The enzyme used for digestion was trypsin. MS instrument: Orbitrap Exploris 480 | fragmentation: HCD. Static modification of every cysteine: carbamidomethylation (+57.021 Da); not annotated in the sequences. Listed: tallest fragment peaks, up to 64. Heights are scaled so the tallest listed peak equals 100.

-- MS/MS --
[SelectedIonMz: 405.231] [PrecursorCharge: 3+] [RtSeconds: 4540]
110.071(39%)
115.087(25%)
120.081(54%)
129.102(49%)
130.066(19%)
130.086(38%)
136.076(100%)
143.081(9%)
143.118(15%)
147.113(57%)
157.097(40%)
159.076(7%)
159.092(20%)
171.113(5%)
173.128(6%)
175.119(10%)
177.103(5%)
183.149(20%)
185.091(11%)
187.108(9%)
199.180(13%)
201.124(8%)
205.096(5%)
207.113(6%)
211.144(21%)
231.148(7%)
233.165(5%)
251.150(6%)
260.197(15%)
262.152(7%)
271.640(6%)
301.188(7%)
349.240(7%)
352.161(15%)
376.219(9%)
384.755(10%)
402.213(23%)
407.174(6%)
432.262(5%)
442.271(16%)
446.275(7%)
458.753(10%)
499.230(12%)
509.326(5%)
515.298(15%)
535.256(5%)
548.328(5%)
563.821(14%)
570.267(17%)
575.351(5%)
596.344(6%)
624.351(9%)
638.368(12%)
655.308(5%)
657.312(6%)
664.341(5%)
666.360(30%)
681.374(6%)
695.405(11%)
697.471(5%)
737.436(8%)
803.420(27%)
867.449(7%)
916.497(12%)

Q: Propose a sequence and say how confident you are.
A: SPLIHGYWLK, 99%

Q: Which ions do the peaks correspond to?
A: {"110.071": "imm. H", "129.102": "y_1-H2O", "130.086": "y_1-NH3", "136.076": "imm. Y", "147.113": "y_1", "157.097": "a_2", "159.092": "imm. W", "183.149": "PL-CO internal", "185.091": "b_2", "211.144": "PL internal", "251.150": "IH internal", "260.197": "y_2", "376.219": "y_9+++", "402.213": "y_6++", "446.275": "y_3", "458.753": "y_7++", "515.298": "y_8++", "563.821": "y_9++", "666.360": "y_5", "681.374": "PLIHGY internal", "803.420": "y_6", "916.497": "y_7"}